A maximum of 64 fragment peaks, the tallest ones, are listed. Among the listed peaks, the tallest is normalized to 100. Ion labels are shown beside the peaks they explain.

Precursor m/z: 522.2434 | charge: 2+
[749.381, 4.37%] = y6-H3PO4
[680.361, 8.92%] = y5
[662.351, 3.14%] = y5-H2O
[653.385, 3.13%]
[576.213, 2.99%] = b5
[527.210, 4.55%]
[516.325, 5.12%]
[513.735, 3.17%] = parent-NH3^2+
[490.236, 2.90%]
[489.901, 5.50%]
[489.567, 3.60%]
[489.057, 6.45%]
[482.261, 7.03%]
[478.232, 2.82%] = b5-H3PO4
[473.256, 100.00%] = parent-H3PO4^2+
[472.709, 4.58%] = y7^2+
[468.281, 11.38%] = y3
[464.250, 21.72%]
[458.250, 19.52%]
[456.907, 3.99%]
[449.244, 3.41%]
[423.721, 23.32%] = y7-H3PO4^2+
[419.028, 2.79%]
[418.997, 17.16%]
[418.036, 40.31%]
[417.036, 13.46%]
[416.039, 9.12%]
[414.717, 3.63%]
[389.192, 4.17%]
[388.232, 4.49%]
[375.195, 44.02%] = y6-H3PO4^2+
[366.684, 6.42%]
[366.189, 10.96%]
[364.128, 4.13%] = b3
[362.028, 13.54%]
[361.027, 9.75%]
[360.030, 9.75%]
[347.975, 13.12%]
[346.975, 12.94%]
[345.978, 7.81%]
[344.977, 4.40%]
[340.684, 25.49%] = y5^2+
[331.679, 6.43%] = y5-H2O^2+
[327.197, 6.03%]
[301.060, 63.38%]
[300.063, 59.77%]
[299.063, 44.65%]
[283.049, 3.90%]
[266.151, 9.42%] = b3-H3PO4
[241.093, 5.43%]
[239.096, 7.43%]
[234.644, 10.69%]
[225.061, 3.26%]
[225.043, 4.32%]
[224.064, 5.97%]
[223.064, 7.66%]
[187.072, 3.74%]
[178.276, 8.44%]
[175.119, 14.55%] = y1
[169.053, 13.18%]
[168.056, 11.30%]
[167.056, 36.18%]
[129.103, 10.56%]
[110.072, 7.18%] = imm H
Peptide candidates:
  VPS[Phospho]PDHRR, 0.99
PTMs: phosphorylation on S3 | Theoretical neutral mass: 1042.4709 Da | Precursor error: +1.2 ppm | Intensity explained: 32% | Bond coverage: 4 of 7

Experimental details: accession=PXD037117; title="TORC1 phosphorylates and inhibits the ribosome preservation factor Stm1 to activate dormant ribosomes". The study's record names Saccharomyces cerevisiae and Homo sapiens. Sample conditions: extract: phosphopeptides (Fe(III)-IMAC enrichment). Recorded on Orbitrap Fusion Lumos.